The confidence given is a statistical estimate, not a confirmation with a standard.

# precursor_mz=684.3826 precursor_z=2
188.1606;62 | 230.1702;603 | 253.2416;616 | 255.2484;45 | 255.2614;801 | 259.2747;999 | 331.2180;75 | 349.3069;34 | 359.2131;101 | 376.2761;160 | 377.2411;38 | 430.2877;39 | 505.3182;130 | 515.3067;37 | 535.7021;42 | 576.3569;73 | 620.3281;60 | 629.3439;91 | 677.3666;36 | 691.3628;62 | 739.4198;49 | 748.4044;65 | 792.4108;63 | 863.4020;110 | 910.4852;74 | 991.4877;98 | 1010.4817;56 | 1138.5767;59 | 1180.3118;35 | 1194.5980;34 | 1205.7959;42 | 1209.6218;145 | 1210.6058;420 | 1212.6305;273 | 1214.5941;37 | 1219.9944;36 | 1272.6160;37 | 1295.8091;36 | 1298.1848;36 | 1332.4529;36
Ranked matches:
1. [+229.1629]-EVGNYAEK[+229.1629], probability 99%
Mods: a TMT 6/10/11-plex tag on the N-terminus and a TMT 6/10/11-plex tag on K8
Formula: C55[13C]8H100N12[15N]2O19
Theoretical neutral mass: 1366.7498 Da
Explained intensity: 26%
Bond coverage: 7 of 7
Precursor neutral mass: 1366.751 Da
Assigned peaks:
188.1606;62 "unknown" | 230.1702;603 "whole tag" | 253.2416;616 "unknown" | 255.2484;45 "unknown" | 255.2614;801 "unknown" | 259.2747;999 "unknown" | 331.2180;75 "a1" | 349.3069;34 "unknown" | 359.2131;101 "b1" | 376.2761;160 "y1" | 377.2411;38 "unknown" | 430.2877;39 "a2" | 505.3182;130 "y2" | 515.3067;37 "b3" | 535.7021;42 "unknown" | 576.3569;73 "y3" | 620.3281;60 "unknown" | 629.3439;91 "b4" | 677.3666;36 "unknown" | 691.3628;62 "unknown" | 739.4198;49 "y4" | 748.4044;65 "unknown" | 792.4108;63 "b5" | 863.4020;110 "unknown" | 910.4852;74 "y6" | 991.4877;98 "unknown" | 1010.4817;56 "unknown" | 1138.5767;59 "unknown" | 1180.3118;35 "unknown" | 1194.5980;34 "unknown" | 1205.7959;42 "unknown" | 1209.6218;145 "unknown" | 1210.6058;420 "unknown" | 1212.6305;273 "unknown" | 1214.5941;37 "unknown" | 1219.9944;36 "unknown" | 1272.6160;37 "unknown" | 1295.8091;36 "unknown" | 1298.1848;36 "unknown" | 1332.4529;36 "unknown"
Further peaks fit a co-eluting peptide: [+229.1629]-FNEAGDEK[+229.1629], charge 2, m/z 684.36; its peaks: b3 620.3281, y4 677.3666, b4 691.3628, y5 748.4044, y7 991.4877

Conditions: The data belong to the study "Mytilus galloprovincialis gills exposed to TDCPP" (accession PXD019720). This one is from Mytilus galloprovincialis. The digesting enzyme was trypsin. Analysis was carried out on LTQ Orbitrap Elite.